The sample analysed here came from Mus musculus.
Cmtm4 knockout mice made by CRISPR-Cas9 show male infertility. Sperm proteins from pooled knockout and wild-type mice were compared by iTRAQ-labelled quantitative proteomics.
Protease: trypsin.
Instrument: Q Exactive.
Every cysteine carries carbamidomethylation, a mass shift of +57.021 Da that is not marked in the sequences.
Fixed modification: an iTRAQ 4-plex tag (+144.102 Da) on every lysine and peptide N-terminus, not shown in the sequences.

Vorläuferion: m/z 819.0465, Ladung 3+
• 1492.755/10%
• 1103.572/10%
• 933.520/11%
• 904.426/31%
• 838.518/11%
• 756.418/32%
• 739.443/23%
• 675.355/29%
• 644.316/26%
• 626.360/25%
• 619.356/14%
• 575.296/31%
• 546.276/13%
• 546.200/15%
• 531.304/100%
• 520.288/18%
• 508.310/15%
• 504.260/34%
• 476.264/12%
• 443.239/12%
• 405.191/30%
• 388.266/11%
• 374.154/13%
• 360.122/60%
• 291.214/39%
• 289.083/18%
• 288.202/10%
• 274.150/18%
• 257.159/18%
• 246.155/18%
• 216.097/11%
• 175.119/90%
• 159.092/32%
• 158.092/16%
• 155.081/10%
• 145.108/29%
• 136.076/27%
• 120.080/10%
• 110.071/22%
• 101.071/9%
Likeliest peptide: EMVASSQEMGQDFDHVTMLR (prob. 90%)
Mass error: +3.1 ppm | Explained intensity: 44% | Backbone bonds with an ion: 9 of 19 | From protein: Spectrin beta chain, erythrocytic (Sptb, P15508) | Position in protein: 1702-1721 | Observed mass: 2454.118 Da
Peak annotations: 101.071: immonium Q | 110.071: immonium H | 120.080: immonium F | 145.108: whole tag | 158.092: y1-NH3 | 175.119: y1 | 246.155: a1 | 274.150: b1 | 288.202: y2 | 405.191: b2 | 476.264: a3 | 504.260: b3 | 520.288: y4 | 575.296: b4 | 619.356: y5 | 644.316: b5-H2O | 756.418: y6